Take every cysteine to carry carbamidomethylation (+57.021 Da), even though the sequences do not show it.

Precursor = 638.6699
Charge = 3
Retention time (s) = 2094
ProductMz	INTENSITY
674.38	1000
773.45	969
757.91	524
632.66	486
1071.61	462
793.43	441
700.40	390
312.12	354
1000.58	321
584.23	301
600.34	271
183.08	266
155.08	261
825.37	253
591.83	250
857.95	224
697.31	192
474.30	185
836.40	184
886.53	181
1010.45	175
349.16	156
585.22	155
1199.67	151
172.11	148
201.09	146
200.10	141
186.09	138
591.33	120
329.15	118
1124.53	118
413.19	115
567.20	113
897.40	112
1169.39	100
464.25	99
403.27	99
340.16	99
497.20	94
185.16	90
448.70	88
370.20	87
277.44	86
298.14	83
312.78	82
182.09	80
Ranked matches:
- QAEADSLQANLVAEAAGKK, high
PTMs: none
Chemical formula: C80H136N24O30
Monoisotopic mass: 1912.9854 Da
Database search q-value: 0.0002
Protein: Spfh domain/band 7 family protein, putative (MSMEG_1517, A0QSL1)
Location: 363-381
Organism: Mycolicibacterium smegmatis
Observed mass: 1912.988 Da
What each peak is: 172.11 (a2+), 182.09 (b2-H2O+), 183.08 (b2-NH3+), 186.09 (int(AN)), 200.10 (b2+), 201.09 (int(AE)), 312.12 (b3-NH3+), 329.15 (b3+), 403.27 (y4+), 474.30 (y5+), 497.20 (b5-H2O+), 584.23 (b6-H2O+), 585.22 (b6-NH3+), 591.33 (y12-H2O++), 591.83 (y12-NH3++), 600.34 (y12++), 632.66 (p-H2O+++), 674.38 (y7+), 697.31 (b7-H2O+), 700.40 (y14++), 757.91 (y15++), 773.45 (y8+), 793.43 (y16++), 825.37 (b8-H2O+), 857.95 (y17++), 886.53 (y9+), 897.40 (b9-NH3+), 1000.58 (y10+), 1010.45 (b10-H2O+), 1071.61 (y11+), 1199.67 (y12+)

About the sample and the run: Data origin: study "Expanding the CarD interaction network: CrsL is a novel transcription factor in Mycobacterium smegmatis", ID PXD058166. The sample analysed here came from Mycolicibacterium smegmatis. enzyme=trypsin. Instrument: Orbitrap Fusion Lumos; fragmentation: HCD.